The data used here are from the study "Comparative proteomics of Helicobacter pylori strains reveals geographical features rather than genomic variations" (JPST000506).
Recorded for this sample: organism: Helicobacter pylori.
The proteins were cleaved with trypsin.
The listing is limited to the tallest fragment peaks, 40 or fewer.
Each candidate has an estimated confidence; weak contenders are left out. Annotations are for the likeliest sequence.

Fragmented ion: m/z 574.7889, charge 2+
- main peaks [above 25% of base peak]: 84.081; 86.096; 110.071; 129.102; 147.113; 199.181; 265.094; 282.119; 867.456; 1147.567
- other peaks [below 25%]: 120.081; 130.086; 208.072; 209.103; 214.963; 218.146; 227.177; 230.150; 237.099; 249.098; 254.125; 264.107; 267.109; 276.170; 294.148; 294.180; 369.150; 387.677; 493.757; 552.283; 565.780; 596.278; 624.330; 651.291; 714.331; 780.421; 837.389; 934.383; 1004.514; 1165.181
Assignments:
147.113	y1
294.180	y2
624.330	y6
780.421	y8
867.456	y9
1004.514	y10
282.119	b2
369.150	b3
596.278	b6
129.102	y1-H2O
130.086	y1-NH3
276.170	y2-H2O
493.757	y10-H2O++
264.107	b2-H2O
837.389	b9-H2O
254.125	a2
565.780	prec-H2O++
84.081	K-NH3 immonium
110.071	H immonium
120.081	F immonium
Candidates:
1) [Carbamidomethyl]-SHSGVASTAFK (60%)
2) SH[Carbamidomethyl]SGVASTAFK (20%)
Too few site-determining ions to place the modification firmly.